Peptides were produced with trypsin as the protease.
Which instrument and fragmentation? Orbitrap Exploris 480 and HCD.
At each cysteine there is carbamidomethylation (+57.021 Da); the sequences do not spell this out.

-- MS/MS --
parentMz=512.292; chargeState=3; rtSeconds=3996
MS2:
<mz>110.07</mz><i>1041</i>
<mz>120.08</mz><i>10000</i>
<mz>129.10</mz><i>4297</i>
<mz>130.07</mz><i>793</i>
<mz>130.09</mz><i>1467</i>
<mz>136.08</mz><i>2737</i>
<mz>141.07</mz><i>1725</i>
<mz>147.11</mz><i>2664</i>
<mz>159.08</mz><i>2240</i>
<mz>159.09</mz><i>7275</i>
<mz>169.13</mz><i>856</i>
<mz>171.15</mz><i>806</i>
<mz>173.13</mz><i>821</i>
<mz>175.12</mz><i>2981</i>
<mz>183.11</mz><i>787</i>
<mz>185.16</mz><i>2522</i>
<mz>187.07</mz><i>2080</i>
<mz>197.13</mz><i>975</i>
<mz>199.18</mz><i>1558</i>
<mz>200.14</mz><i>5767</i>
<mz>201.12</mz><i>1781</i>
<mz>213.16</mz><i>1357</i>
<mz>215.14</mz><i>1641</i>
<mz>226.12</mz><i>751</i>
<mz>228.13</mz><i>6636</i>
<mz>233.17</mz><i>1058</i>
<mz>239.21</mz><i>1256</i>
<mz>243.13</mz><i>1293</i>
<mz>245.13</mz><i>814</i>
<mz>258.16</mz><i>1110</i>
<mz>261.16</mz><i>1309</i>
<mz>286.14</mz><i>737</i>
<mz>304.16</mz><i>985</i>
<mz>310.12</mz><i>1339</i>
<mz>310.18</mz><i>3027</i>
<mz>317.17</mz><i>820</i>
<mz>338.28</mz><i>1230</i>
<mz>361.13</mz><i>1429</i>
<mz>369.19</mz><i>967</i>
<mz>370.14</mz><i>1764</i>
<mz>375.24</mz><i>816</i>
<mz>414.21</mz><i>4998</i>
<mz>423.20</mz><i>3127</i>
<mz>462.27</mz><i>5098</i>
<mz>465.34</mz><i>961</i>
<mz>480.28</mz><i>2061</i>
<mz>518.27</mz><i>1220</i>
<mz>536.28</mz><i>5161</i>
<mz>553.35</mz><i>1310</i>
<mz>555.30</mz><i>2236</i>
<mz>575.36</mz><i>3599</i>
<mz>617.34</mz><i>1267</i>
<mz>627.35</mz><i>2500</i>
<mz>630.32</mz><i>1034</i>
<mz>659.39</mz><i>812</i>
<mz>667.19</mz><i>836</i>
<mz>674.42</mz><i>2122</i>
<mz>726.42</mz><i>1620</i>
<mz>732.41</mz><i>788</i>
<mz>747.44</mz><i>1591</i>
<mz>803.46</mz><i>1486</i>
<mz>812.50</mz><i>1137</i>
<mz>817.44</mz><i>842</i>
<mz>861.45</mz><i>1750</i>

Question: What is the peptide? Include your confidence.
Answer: DGHLIPVEVLSTVR
Estimated confidence: almost certain, 99%

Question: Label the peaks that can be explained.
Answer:
mz,ion
536.28,b5
462.27,y4
575.36,y5
423.20,b4
175.12,y1
674.42,y6
861.45,b8
803.46,y7
310.12,b3
518.27,b5-H2O
110.07,imm. H
317.17,b6^2+
375.24,y3
732.41,b7

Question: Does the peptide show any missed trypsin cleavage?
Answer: No.